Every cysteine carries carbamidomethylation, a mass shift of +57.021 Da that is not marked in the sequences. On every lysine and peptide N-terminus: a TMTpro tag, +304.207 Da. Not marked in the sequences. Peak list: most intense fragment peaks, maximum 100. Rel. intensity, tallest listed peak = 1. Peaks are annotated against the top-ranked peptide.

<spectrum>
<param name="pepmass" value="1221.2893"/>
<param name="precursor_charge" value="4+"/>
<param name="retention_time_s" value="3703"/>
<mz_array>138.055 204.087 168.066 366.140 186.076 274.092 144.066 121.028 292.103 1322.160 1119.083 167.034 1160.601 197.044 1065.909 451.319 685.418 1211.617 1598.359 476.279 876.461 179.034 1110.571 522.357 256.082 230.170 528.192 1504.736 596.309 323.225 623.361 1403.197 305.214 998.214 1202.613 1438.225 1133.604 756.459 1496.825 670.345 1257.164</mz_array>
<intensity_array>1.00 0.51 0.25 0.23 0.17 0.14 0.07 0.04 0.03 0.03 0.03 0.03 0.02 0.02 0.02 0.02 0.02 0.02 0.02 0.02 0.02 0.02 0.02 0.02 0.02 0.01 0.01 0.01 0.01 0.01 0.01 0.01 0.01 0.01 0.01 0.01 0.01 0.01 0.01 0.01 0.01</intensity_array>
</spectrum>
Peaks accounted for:
451.319	y1
522.357	y2
685.418	y3
756.459	y4
876.461	b5
138.055	ox HexNAc fragment
144.066	ox HexNAc fragment
168.066	ox HexNAc-2H2O
186.076	ox HexNAc-H2O
204.087	ox HexNAc
274.092	ox NeuAc-H2O
292.103	ox NeuAc
366.140	ox HexHexNAc
528.192	ox Hex2HexNAc
1119.083	Y0++
1322.160	Y2++
1403.197	Y3++
305.214	whole tag
Peptide call: VDLEDFEN[Glycan:HexNAc6Hex7NeuAc1]NTAYAK isolated at M+1, probability 90%
Elemental formula: C188[13C]14H320N26[15N]4O106; Matched intensity: 87%; Backbone bonds with an ion: 5 of 13; Source protein: Microfibril-associated glycoprotein 4 (MFAP4, P55083); Precursor neutral mass: 4881.128 Da (M+1 peak); Order not fixed by the main ion series: V1-D5, F6-T10

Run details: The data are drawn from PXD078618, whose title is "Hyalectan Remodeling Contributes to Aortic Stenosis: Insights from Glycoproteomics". organism=Homo sapiens. Recorded for this sample: material: aortic valve leaflet; extract: guanidine HCl extract, glycopeptide enriched (HILIC-Z); multiplexed groups: control valve, noncalcified and calcified regions of diseased valve, pooled reference. The protease used was trypsin. Fragmentation: HCD; instrument: Orbitrap Ascend.